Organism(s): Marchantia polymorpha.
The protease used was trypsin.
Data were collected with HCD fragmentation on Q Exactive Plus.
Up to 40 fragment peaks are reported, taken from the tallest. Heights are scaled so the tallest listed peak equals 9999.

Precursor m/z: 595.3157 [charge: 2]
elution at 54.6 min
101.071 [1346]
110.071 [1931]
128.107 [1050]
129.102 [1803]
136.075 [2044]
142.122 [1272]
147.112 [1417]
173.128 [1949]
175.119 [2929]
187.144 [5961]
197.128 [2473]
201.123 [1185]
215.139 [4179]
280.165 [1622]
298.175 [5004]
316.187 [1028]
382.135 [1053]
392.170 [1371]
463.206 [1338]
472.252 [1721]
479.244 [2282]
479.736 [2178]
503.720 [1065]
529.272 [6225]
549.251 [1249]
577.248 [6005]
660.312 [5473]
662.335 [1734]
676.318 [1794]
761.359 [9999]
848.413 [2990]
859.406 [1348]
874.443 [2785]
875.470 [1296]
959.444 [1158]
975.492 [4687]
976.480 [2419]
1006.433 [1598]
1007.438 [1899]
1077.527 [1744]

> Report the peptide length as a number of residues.
11 amino acid residues.

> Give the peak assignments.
{"y1": 175.119, "y4": 472.252, "y5": 529.272, "y6": 660.312, "y7": 761.359, "y8": 874.443, "y9": 975.492, "b2": 215.139, "b3": 316.187, "y9-H2O++": 479.244, "y9-NH3++": 479.736, "b2-H2O": 197.128, "b3-H2O": 298.175, "a2": 187.144}

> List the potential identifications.
LTTLTMGPAER
P(correct): 0.99
Looks chimeric with: VTDEHIYM(+15.99)VVNAGC(+57.02)R [z=3] - b2 201.123, y3 392.170, y4 463.206, y5 577.248, y6 676.318